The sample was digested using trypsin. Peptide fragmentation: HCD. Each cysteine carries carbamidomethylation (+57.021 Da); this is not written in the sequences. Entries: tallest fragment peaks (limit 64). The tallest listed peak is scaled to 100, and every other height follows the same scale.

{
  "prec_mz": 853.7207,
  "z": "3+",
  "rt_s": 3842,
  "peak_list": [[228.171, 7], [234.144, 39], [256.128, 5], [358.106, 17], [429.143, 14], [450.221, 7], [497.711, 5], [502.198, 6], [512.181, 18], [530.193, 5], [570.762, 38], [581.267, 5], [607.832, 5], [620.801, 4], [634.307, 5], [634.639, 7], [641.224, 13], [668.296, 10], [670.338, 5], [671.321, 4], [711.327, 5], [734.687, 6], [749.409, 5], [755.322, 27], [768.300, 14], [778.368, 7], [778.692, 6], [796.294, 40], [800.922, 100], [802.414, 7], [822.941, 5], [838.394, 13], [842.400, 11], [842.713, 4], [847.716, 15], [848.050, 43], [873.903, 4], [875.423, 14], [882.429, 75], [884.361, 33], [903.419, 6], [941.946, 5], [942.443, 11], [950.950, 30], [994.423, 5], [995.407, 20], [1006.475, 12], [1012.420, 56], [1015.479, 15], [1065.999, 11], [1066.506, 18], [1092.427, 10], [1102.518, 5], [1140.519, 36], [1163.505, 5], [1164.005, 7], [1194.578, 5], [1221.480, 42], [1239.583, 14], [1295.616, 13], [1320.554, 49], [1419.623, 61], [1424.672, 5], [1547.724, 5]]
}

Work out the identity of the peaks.
y2 (234.144); y4 (450.221); y5 (581.267); y6 (668.296); y7 (755.322); y8 (884.361); y9 (1012.420); y10 (1140.519); y10++ (570.762); y11 (1239.583); y16++ (882.429); y17++ (950.950); y18++ (1015.479); y19++ (1065.999); y20+++ (734.687); b3 (358.106); b4 (429.143); b5 (530.193); b7 (796.294); b10 (1092.427); b11 (1221.480); b12 (1320.554); b13 (1419.623); b14 (1547.724); b15++ (838.394); b21++ (1163.505); y9-H2O (994.423); y9-NH3 (995.407); y9-H2O++ (497.711); y16-NH3++ (873.903); y17-H2O++ (941.946); y17-NH3++ (942.443); y18-H2O++ (1006.475); b5-H2O (512.181); b6-H2O (641.224); b9-H2O++ (502.198); a7 (768.300); precursor-H2O+++ (847.716); precursor-NH3+++ (848.050); int VK (228.171); y19++ isotope (1066.506); b21++ isotope (1164.005)

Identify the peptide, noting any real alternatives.
#1 [Gln->pyro-Glu]-QDMATEHPQAEVVKQESSMSESK (0.99)